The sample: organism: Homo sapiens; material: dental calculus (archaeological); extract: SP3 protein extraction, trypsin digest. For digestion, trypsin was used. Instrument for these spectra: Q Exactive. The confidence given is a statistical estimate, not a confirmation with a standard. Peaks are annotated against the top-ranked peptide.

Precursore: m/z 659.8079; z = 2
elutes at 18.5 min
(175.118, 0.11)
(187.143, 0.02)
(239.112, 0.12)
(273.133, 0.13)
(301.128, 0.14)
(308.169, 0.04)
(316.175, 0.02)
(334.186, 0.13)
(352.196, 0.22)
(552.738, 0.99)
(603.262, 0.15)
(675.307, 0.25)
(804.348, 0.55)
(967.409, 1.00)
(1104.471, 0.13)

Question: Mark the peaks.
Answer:
175.118 → y1
187.143 → a2
239.112 → int. TH
273.133 → int. HY-CO
301.128 → int. HY
334.186 → b3-H2O
352.196 → b3
552.738 → y8(2+)
603.262 → y9(2+)
675.307 → y5
804.348 → y6
967.409 → y7
1104.471 → y8

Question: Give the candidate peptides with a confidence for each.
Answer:
  LTHYESSYYR (prob. 0.99)

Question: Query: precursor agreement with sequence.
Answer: Expected m/z 659.8068; deviation +1.7 ppm.

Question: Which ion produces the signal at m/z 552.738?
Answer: m/z 552.738: y8(2+), the last 8 residues (HYESSYYR), charge 2+.

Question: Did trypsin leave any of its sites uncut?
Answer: No missed sites.